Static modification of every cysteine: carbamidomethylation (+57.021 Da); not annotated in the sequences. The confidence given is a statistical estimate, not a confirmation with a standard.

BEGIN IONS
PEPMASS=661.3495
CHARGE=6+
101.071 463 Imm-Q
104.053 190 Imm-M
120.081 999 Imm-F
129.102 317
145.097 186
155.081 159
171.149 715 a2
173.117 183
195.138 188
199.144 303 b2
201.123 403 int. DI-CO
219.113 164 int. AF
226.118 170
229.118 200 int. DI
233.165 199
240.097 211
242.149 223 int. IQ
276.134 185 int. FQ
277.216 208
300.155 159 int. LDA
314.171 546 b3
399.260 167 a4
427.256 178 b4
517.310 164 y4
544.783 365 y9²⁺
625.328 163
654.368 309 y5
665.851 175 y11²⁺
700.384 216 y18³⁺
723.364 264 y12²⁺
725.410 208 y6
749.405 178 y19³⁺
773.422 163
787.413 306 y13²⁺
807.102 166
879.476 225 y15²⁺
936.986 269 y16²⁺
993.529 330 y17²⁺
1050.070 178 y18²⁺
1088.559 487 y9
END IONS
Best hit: VVDIFQSQGMIQQATAFLLDALKDNKPEHAHLQTR
Probability: 90%
PTMs: none
Elemental formula: C175H280N50O53S
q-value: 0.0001
From protein: Clathrin heavy chain (NCU02510, Q7SHV2)
Residues: 553-587
Observed mass: 3962.053 Da

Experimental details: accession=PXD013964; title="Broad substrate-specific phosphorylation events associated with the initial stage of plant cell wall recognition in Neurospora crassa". The sample was sourced from Neurospora crassa. Experimental condition: strain: FGSC 2489; genotype: wild type; medium: Vogel's salts, pre-grown on 2% sucrose; treatment: glucomannodextrins; dose: 2 mM; time: 2 minute. Peptides were produced with trypsin as the protease. MS instrument: Q Exactive.